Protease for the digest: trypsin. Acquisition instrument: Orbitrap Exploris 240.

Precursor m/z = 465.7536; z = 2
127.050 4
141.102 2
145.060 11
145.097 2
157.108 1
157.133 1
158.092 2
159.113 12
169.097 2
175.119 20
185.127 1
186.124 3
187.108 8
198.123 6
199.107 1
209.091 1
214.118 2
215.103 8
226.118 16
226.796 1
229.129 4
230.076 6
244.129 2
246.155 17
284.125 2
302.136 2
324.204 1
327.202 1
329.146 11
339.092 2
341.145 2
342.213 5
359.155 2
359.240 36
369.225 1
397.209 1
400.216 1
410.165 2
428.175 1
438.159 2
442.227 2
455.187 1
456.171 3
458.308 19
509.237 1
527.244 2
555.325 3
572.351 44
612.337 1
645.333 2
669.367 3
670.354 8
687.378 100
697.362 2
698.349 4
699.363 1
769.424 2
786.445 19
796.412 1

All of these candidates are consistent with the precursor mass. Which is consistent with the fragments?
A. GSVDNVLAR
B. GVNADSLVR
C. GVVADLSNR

GSVDNVLAR, choice A.

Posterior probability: 99%
Ion assignments: 175.119 y1, 246.155 y2, 359.240 y3, 458.308 y4, 572.351 y5, 687.378 y6, 786.445 y7, 145.060 b2, 244.129 b3, 359.155 b4, 157.108 y1-H2O, 158.092 y1-NH3, 229.129 y2-NH3, 342.213 y3-NH3, 555.325 y5-NH3, 669.367 y6-H2O, 670.354 y6-NH3, 769.424 y7-NH3, 127.050 b2-H2O, 226.118 b3-H2O, 341.145 b4-H2O, 455.187 b5-H2O, 456.171 b5-NH3, 157.133 int. LA-CO, 159.113 int. SV-CO, 169.097 int. SV-H2O, 185.127 int. LA, 186.124 int. NV-CO, 187.108 int. SV, 214.118 int. NV, 215.103 int. VD, 230.076 int. DN, 284.125 int. SVD-H2O, 302.136 int. SVD, 327.202 int. NVL, 329.146 int. VDN, 442.227 int. DNVL